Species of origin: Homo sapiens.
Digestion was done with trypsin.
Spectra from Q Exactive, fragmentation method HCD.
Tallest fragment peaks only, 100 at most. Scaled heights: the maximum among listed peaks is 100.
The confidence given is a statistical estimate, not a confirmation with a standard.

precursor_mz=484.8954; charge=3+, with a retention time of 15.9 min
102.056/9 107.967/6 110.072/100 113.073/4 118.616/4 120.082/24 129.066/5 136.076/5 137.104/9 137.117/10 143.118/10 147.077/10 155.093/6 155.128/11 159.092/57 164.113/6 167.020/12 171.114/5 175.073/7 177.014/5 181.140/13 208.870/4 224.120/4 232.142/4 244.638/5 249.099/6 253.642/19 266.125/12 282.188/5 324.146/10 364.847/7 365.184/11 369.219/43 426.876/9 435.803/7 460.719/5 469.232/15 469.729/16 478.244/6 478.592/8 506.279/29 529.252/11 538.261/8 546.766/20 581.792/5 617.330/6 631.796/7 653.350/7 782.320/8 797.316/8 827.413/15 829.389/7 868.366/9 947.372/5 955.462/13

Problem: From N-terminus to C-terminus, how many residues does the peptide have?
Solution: Peptide length = 12 residues.

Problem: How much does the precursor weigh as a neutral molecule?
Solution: The value is 1451.664 Da, the product of (m/z − 1.00728) and 3.

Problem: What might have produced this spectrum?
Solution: SSWHQSSFHSTR[Label:13C(6)] (0.99)

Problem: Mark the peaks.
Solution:
* 110.072 = immonium H
* 159.092 = immonium W
* 369.219 = y3+
* 506.279 = y4+
* 120.082 = immonium F
* 546.766 = y9++
* 253.642 = y4++
* 469.729 = y8-NH3++
* 469.232 = y8-H2O++
* 827.413 = y7+
* 181.140 = y1+
* 955.462 = y8+
* 266.125 = HQ internal
* 147.077 = a2+
* 324.146 = WH internal
* 426.876 = y10+++
* 538.261 = y9-NH3++
* 782.320 = b7-H2O+
* 175.073 = b2+
* 364.847 = y9+++
* 653.350 = y5+
* 478.244 = y8++
* 164.113 = y1-NH3+
* 282.188 = y2+
* 244.638 = y4-H2O++